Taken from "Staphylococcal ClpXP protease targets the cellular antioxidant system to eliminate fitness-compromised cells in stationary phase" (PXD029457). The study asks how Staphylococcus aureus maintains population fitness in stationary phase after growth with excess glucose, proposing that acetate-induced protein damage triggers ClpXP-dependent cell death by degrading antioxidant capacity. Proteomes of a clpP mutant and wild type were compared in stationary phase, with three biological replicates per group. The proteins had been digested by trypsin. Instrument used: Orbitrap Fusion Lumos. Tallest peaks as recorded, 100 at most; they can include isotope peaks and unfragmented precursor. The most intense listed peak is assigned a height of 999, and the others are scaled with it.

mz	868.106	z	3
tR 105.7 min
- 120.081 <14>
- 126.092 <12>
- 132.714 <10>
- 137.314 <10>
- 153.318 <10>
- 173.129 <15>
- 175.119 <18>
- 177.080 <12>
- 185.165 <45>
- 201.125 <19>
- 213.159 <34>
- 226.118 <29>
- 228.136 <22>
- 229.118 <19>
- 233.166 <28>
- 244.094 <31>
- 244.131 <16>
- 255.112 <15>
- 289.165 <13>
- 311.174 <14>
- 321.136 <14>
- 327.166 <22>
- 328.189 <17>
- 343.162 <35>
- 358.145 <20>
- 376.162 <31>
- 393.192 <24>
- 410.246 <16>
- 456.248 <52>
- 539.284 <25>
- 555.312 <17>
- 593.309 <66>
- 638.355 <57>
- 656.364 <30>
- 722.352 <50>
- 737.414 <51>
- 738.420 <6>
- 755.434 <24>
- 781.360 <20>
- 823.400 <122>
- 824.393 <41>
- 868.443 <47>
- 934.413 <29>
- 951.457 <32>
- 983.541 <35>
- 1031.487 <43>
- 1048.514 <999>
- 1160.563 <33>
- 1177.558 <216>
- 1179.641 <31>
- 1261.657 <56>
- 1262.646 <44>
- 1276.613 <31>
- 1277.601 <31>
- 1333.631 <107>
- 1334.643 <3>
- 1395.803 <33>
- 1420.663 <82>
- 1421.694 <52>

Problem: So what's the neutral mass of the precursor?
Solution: The m/z less the proton mass (1.00728), all multiplied by 3, is 2601.296 Da.

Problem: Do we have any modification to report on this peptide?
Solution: Modified: yes (dioxidation on W23).

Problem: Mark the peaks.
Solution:
  173.129 internal VT-CO
  175.119 y1
  185.165 a2
  201.125 internal VT
  213.159 b2
  226.118 internal PQ
  228.136 internal GAV
  229.118 internal LD
  244.094 internal DGA
  244.131 internal SGV
  327.166 internal PQT
  328.189 b3
  343.162 internal DGAV
  376.162 y2-NH3
  393.192 y2
  456.248 b5
  555.312 b6
  593.309 y4
  638.355 b7-H2O
  656.364 b7
  722.352 y5
  737.414 b8-H2O
  738.420 b8-H2O+i
  755.434 b8
  823.400 y6
  934.413 y7-NH3
  951.457 y7
  983.541 b10
  1031.487 y8-NH3
  1048.514 y8
  1177.558 y9
  1276.613 y10
  1333.631 y11
  1334.643 y11+i
  1420.663 y12

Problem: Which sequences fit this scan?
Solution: VLDGAVTVLDAQSGVEPQTETVW[Dioxidation]R, 90%

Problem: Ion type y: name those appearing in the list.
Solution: y1, y2, y4, y5, y6, y7, y8, y9, y10, y11 and y12.

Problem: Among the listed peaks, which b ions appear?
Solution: b2, b3, b5, b6, b7, b8 and b10.

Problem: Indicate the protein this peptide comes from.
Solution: Elongation factor G (fusA, P68790), residues 98 to 121; it is shared, with other genes numbering 1.

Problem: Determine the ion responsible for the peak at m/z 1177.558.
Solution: The peak at m/z 1177.558 is assigned to y9, which represents the last 9 residues (EPQTETVWR), charge 1+.